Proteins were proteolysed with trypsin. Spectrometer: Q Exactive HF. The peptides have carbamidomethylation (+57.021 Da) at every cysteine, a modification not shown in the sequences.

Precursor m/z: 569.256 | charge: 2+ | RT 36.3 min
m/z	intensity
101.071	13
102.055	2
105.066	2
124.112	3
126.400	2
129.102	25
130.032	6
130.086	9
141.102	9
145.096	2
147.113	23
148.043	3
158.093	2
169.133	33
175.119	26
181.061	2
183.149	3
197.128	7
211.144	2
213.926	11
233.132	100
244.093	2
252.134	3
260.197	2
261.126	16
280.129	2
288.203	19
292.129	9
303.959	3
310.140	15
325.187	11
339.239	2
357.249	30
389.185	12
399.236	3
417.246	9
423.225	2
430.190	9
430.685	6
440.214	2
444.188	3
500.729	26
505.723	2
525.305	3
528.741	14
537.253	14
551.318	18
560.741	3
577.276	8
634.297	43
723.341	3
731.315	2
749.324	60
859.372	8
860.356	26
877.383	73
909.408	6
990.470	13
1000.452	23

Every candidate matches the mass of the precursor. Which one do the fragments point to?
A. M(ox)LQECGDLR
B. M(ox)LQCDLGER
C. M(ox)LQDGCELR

M(ox)LQDGCELR, option C. Matched b and y ions: 7 for A, 6 for B and 10 for C.

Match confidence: almost certain
Marked peaks: 175.119 (y1), 288.203 (y2), 417.246 (y3), 577.276 (y4), 634.297 (y5), 749.324 (y6), 877.383 (y7), 990.470 (y8), 261.126 (b2), 389.185 (b3), 158.093 (y1-NH3), 399.236 (y3-H2O), 731.315 (y6-H2O), 859.372 (y7-H2O), 860.356 (y7-NH3), 430.190 (y7-H2O²⁺), 430.685 (y7-NH3²⁺), 197.128 (b2-CH4SO), 325.187 (b3-CH4SO), 440.214 (b4-CH4SO), 233.132 (a2), 537.253 (p-CH4SO²⁺), 560.741 (p-NH3²⁺), 244.093 (internal QD), 101.071 (Q immonium), 102.055 (E immonium)